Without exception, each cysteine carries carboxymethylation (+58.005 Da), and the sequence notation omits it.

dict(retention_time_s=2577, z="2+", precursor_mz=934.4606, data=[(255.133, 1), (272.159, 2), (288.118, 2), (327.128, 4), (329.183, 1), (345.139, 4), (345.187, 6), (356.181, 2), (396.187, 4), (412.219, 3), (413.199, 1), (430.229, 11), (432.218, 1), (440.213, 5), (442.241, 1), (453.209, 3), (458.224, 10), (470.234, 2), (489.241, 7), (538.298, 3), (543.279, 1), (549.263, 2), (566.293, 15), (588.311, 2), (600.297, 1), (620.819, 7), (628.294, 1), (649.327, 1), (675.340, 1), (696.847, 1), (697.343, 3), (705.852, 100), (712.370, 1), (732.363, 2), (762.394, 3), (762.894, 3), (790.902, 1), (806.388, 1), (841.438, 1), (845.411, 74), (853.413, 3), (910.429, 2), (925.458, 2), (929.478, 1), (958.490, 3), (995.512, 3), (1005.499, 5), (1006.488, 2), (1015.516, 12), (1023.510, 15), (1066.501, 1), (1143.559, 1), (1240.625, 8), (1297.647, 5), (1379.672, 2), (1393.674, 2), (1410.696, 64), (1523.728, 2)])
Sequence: GETGLP(+15.99)GPQGIP(+15.99)GSVGSP(+15.99)GR
ID confidence: 75%
Other contenders: another sequence or form (confidence 25%)
Measured neutral mass: 1866.907 Da
Annotation:
- 345.187: y3
- 432.218: y4
- 489.241: y5
- 588.311: y6
- 675.340: y7
- 732.363: y8
- 845.411: y9
- 958.490: y10
- 1015.516: y11
- 1240.625: y13
- 620.819: y13^2+
- 1297.647: y14
- 649.327: y14^2+
- 1410.696: y15
- 705.852: y15^2+
- 762.394: y16^2+
- 790.902: y17^2+
- 288.118: b3
- 345.139: b4
- 458.224: b5
- 628.294: b7
- 853.413: b9
- 910.429: b10
- 1023.510: b11
- 1379.672: b15
- 1523.728: b17
- 1393.674: y15-17
- 696.847: y15-18^2+
- 697.343: y15-17^2+
- 327.128: b4-18
- 440.213: b5-18
- 1005.499: b11-18
- 1006.488: b11-17
- 430.229: a5
- 600.297: a7
- 995.512: a11
- 925.458: prec-18^2+
- 272.159: internal TGL
- 396.187: internal P(+15.99)GPQ
- 412.219: internal QGIP(+15.99)
- 453.209: internal P(+15.99)GPQG
- 566.293: internal P(+15.99)GPQGI
- 762.894: y16^2+ isotope

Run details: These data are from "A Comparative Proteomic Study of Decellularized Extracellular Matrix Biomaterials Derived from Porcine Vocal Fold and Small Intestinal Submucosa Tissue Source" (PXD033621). The sample was prepared from Sus scrofa. Conditions of this sample: material: vocal fold; treatment: decellularized. For digestion, trypsin was used. Instrument | Orbitrap Fusion.